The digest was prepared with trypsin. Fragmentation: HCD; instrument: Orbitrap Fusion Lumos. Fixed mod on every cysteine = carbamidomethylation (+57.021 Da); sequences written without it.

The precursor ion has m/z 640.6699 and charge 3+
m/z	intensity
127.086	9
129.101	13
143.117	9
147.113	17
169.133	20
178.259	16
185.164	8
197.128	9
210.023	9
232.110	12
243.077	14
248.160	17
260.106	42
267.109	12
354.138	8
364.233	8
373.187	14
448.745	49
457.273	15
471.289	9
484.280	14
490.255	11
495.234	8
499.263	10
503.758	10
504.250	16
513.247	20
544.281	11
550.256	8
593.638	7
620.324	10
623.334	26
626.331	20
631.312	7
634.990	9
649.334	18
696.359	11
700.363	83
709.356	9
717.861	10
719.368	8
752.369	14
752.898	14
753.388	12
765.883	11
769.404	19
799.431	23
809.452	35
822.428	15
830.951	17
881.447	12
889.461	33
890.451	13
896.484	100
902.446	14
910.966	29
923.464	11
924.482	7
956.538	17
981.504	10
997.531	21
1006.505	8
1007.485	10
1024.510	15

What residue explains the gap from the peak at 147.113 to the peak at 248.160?
Observed difference: 101.047. Matching residue: threonine (T). Residue mass: 101.048.

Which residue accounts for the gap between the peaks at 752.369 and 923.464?
Difference 171.095, in line with lysine (K) with carbamylation (residue mass 171.101).

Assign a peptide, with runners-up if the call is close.
  VCLLHEK(carb)TPVSEHVTK | 90%

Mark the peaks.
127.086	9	?
129.101	13	y1-18
143.117	9	?
147.113	17	y1
169.133	20	int. PV-28
178.259	16	?
185.164	8	?
197.128	9	int. PV
210.023	9	?
232.110	12	a2
243.077	14	?
248.160	17	y2
260.106	42	b2
267.109	12	int. HE
354.138	8	int. SEH
364.233	8	int. LLH
373.187	14	b3
448.745	49	y8(2+)
457.273	15	?
471.289	9	?
484.280	14	y4
490.255	11	y9-18(2+)
495.234	8	?
499.263	10	y9(2+)
503.758	10	b8-18(2+)
504.250	16	b8-17(2+)
513.247	20	?
544.281	11	?
550.256	8	int. PVSEH
593.638	7	?
620.324	10	?
623.334	26	b5
626.331	20	?
631.312	7	?
634.990	9	p-17(3+)
649.334	18	y11(2+)
696.359	11	?
700.363	83	y6
709.356	9	y12-17(2+)
717.861	10	y12(2+)
719.368	8	?
752.369	14	b6
752.898	14	?
753.388	12	?
765.883	11	?
769.404	19	?
799.431	23	y7
809.452	35	?
822.428	15	y14-17(2+)
830.951	17	y14(2+)
881.447	12	?
889.461	33	?
890.451	13	?
896.484	100	y8
902.446	14	y15-17(2+)
910.966	29	y15(2+)
923.464	11	b7
924.482	7	?
956.538	17	?
981.504	10	?
997.531	21	y9
1006.505	8	b8-18
1007.485	10	b8-17
1024.510	15	b8

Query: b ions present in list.
b2, b3, b5, b6, b7 and b8.

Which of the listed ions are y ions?
y1, y2, y4, y6, y7, y8, y9, y11, y12, y14 and y15.

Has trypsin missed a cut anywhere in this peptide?
Missed cleavages: none.